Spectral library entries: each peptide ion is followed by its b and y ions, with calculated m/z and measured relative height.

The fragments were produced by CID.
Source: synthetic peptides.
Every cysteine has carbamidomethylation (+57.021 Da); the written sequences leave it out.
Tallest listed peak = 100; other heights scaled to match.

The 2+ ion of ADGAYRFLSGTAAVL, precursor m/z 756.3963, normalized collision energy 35
231.1703 2 y2
244.0928 1 b3
302.2074 1 y3
315.1299 1 b4
373.2445 2 y4
391.1850 1 b7^2
474.2922 1 y5
478.1932 1 b5
491.2431 1 b9^2
517.8033 1 y10^2
531.3137 2 y6
570.2776 1 b11^2
599.3350 1 y11^2
605.7962 11 b12^2
618.3457 8 y7
634.2944 15 b6
641.3148 66 b13^2
663.3643 1 y13^2
690.8489 100 b14^2
720.8777 1 y14^2
731.4298 1 y8
781.3628 2 b7
878.4982 2 y9
894.4468 16 b8
981.4789 8 b9
1034.5994 2 y10
1038.5004 2 b10
1139.5480 8 b11
1197.6626 1 y11
1210.5851 5 b12
1268.6997 1 y12
1281.6222 12 b13
1325.7212 1 y13
1380.6907 1 b14

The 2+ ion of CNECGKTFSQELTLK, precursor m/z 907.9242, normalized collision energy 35
260.1969 3 y2
275.0808 6 b2
361.2445 21 y3
404.1234 25 b3
474.3286 21 y4
483.2687 1 y8^2
499.1969 1 b8^2
564.1541 13 b4
603.3712 20 y5
621.1755 11 b5
626.3508 1 y11^2
671.2635 18 b11^2
706.3661 21 y12^2
727.8056 7 b12^2
731.4298 12 y6
749.2705 16 b6
770.8875 23 y13^2
778.3294 19 b13^2
818.4618 48 y7
827.9089 11 y14^2
850.3182 16 b7
965.5302 39 y8
997.3866 15 b8
1066.5779 100 y9
1084.4187 9 b9
1194.6729 17 y10
1212.4772 14 b10
1251.6943 37 y11
1341.5198 13 b11
1411.7250 21 y12
1454.6039 16 b12
1540.7676 5 y13
1555.6516 14 b13
1668.7356 5 b14

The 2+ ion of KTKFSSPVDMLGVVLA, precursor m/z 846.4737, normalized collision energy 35
302.2074 1 y3
358.2449 1 b3
401.2758 1 y4
438.2529 1 b8^2
458.2973 1 y5
495.7664 1 b9^2
505.3133 2 b4
561.2866 1 b10^2
571.3813 2 y6
592.3453 2 b5
617.8287 2 b11^2
646.3394 3 b12^2
679.3774 11 b6
695.8736 35 b13^2
702.4219 5 y7
745.4078 68 b14^2
776.4301 1 b7
782.4262 2 y15^2
801.9498 100 b15^2
817.4488 4 y8
875.4985 4 b8
916.5172 1 y9
990.5255 14 b9
1013.5700 2 y10
1100.6021 2 y11
1121.5659 4 b10
1187.6340 1 y12
1234.6500 9 b11
1291.6715 2 b12
1334.7024 1 y13
1390.7399 6 b13
1462.7974 1 y14
1489.8083 2 b14
1563.8451 1 y15

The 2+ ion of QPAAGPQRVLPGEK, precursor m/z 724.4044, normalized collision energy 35
226.1186 1 b2
276.1554 1 y2
297.1557 1 b3
333.1768 10 y3
368.1928 1 b4
425.2143 1 b5
430.2296 11 y4
453.2512 1 b9^2
509.7932 1 b10^2
512.3009 1 y9^2
522.2671 1 b6
543.3137 2 y5
558.3196 1 b11^2
576.3302 1 y11^2
586.8304 1 b12^2
611.8488 2 y12^2
642.3821 4 y6
651.3517 8 b13^2
660.3751 100 y13^2
798.4832 1 y7
806.4268 1 b8
905.4952 1 b9
926.5418 1 y8
1018.5792 8 b10
1023.5945 1 y9
1080.6160 1 y10
1115.6320 1 b11
1151.6531 1 y11
1172.6534 1 b12
1222.6902 1 y12
1301.6960 1 b13
1319.7430 1 y13

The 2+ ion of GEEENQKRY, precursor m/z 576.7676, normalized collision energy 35
182.0812 6 y1
316.1139 1 b3
338.1823 4 y2
408.1801 1 b7^2
445.1565 3 b4
466.2773 28 y3
483.7356 2 y7^2
486.2307 100 b8^2
548.2569 1 y8^2
559.1995 73 b5
594.3358 3 y4
687.2580 5 b6
708.3787 1 y5
815.3530 1 b7
837.4213 1 y6
966.4639 1 y7
971.4541 5 b8

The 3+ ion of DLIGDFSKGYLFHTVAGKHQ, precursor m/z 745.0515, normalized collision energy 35
229.1183 6 b2
235.1295 1 y4^2
284.1353 18 y2
320.1823 1 y6^2
342.2024 5 b3
370.7061 1 y7^2
399.2238 2 b4
412.2303 2 y3
438.7267 1 b8^2
439.2356 5 y8^2
467.2375 1 b9^2
469.2518 9 y4
512.7698 2 y9^2
514.2507 3 b5
540.2889 18 y5
548.7691 1 b10^2
569.3118 3 y10^2
605.3112 2 b11^2
639.3573 17 y6
650.8435 3 y11^2
661.3192 7 b6
678.8453 3 b12^2
679.3542 13 y12^2
747.3748 3 b13^2
748.3512 2 b7
786.9177 14 y14^2
797.8986 26 b14^2
847.4329 10 b15^2
860.4519 28 y15^2
876.4462 2 b8
877.4639 9 y8
882.9514 10 b16^2
911.4622 4 b17^2
917.9654 16 y16^2
933.4677 2 b9
946.4761 100 y17^2
975.5096 56 b18^2
1003.0181 30 y18^2
1024.5323 3 y9
1044.0391 9 b19^2
1059.5602 1 y19^2
1096.5310 4 b10
1137.6163 1 y10
1209.6150 6 b11
1300.6797 1 y11
1356.6835 9 b12
1357.7012 8 y12
1485.7961 1 y13
1493.7423 1 b13
1572.8281 1 y14
1594.7900 1 b14
1693.8584 1 b15
1764.8955 1 b16
1821.9170 1 b17
1950.0120 1 b18

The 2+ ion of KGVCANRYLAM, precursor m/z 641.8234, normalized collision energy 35
186.1237 1 b2
221.0954 4 y2
285.1921 3 b3
327.1756 1 y5^2
334.1795 1 y3
384.1971 1 y6^2
393.7056 4 b7^2
419.7156 1 y7^2
445.2228 4 b4
475.2373 8 b8^2
497.2428 3 y4
516.2599 4 b5
531.7793 74 b9^2
549.2651 2 y9^2
567.2979 100 b10^2
577.7759 2 y10^2
630.3028 3 b6
653.3439 4 y5
767.3868 10 y6
786.4039 6 b7
838.4240 17 y7
949.4672 5 b8
998.4547 24 y8
1062.5513 6 b9
1097.5231 8 y9
1133.5884 3 b10
1154.5446 47 y10

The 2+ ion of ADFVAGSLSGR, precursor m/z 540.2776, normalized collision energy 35
175.1190 1 y1
187.0713 1 b2
232.1404 12 y2
319.1725 25 y3
324.1772 1 y7^2
334.1397 21 b3
373.7114 1 y8^2
432.2565 15 y4
433.2082 41 b4
447.2456 23 y9^2
504.2453 66 b5
519.2885 14 y5
561.2667 9 b6
576.3100 100 y6
647.3471 95 y7
648.2988 31 b7
746.4155 18 y8
761.3828 15 b8
848.4149 16 b9
893.4839 4 y9
905.4363 1 b10
1008.5109 1 y10

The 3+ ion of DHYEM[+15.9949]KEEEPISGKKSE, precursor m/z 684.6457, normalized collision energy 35
235.0925 7 y2
246.1448 1 y4^2
253.0931 25 b2
273.1032 2 b4^2
274.6556 1 y5^2
318.1716 1 y6^2
363.1874 9 y3
374.7136 1 y7^2
410.6683 1 b6^2
416.1565 12 b3
423.2400 52 y8^2
475.1896 4 b7^2
487.7613 10 y9^2
491.2824 2 y4
539.7109 7 b8^2
545.1990 10 b4
548.3038 13 y5
552.2826 6 y10^2
604.2322 16 b9^2
616.8039 4 y11^2
635.3359 53 y6
652.7586 20 b10^2
692.2344 11 b5
709.3007 17 b11^2
748.4199 10 y7
752.8167 6 b12^2
754.3691 15 y13^2
781.3274 2 b13^2
818.8904 20 y14^2
820.3294 8 b6
845.3749 73 b14^2
845.4727 73 y8
900.4220 100 y15^2
949.3720 2 b7
952.9384 2 b16^2
974.5153 6 y9
1078.4146 7 b8
1103.5579 4 y10
1207.4572 18 b9
1232.6005 2 y11
1304.5100 1 b10
1360.6954 1 y12
1417.5940 1 b11
1504.6261 1 b12
1561.6475 1 b13
1689.7424 1 b14